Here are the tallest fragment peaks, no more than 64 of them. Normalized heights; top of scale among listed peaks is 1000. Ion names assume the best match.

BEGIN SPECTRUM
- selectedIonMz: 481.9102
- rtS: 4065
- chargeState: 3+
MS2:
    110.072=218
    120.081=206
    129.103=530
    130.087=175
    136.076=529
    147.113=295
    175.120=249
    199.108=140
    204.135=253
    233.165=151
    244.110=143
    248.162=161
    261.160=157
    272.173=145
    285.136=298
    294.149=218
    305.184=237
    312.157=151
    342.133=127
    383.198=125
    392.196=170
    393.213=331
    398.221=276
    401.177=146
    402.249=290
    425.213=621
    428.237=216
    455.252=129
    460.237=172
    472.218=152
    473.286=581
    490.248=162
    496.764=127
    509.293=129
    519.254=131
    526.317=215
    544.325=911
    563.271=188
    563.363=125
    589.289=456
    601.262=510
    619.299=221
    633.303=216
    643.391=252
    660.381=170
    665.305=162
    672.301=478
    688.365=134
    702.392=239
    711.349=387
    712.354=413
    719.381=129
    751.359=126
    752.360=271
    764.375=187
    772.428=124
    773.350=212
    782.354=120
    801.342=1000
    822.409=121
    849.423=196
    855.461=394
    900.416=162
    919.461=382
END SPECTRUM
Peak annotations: y1 175.120, y3 402.249, y4 473.286, y5 544.325, y6 643.391, y7 772.428, b3 401.177, b4 472.218, b5 601.262, b6 672.301, b7 801.342, b8 900.416, a7 773.350
Possible identities:
1. REDAEAEVAALNR | near certain, 99%
Mods: none
Calculated mass: 1442.7114 Da
Precursor error: -1.8 ppm
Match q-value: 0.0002
Neutral mass: 1442.709 Da
Residues whose order the peaks leave open: R1-D3, L11-N12

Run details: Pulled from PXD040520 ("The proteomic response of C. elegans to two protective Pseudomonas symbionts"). The sample derives from Caenorhabditis elegans. Experimental condition: material: whole body; genotype: wild type; treatment: Pseudomonas lurida MYb11; time: 12 h post L4 (young adult); medium: peptone-free medium plates. The digest was prepared with trypsin. Instrument = Orbitrap Fusion Lumos; fragmentation = HCD.